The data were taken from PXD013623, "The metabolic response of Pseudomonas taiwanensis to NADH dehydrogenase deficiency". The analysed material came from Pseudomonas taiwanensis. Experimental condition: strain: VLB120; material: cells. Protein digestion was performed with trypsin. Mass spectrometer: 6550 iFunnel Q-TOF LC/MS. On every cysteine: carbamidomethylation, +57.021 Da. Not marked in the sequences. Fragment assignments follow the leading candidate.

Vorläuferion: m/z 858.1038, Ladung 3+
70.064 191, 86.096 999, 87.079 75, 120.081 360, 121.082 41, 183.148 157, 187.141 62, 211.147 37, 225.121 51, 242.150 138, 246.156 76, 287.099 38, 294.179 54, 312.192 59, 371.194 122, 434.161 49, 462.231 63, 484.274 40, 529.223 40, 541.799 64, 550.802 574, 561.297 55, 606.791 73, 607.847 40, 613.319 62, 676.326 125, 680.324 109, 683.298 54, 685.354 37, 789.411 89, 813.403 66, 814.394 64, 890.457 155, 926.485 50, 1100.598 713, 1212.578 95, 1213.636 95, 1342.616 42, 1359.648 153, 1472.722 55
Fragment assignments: {"246.156": "y2", "462.231": "y4", "561.297": "y5", "676.326": "y6", "789.411": "y7", "890.457": "y8", "1100.598": "y10", "550.802": "y10++", "242.150": "b2", "371.194": "b3", "484.274": "b4", "613.319": "b5", "813.403": "b7", "926.485": "b8", "1212.578": "b11", "1359.648": "b12", "1472.722": "b13", "541.799": "y10-H2O++", "225.121": "b2-NH3", "1342.616": "b12-NH3", "287.099": "int. GDN", "294.179": "int. PLT-H2O", "312.192": "int. PLT", "70.064": "immonium P", "86.096": "immonium L/I", "120.081": "immonium F"}
Hits:
* LQELEAELGDNFIPLTLDVTDAR	99%
PTMs: none | Calculated monoisotopic mass: 2571.3068 Da | Share of listed intensity explained: 83% | From protein: SDR family NAD(P)-dependent oxidoreductase (HU747_23025, A0ABR6VD99) | Protein's organism: Pseudomonas taiwanensis | Measured neutral mass: 2571.290 Da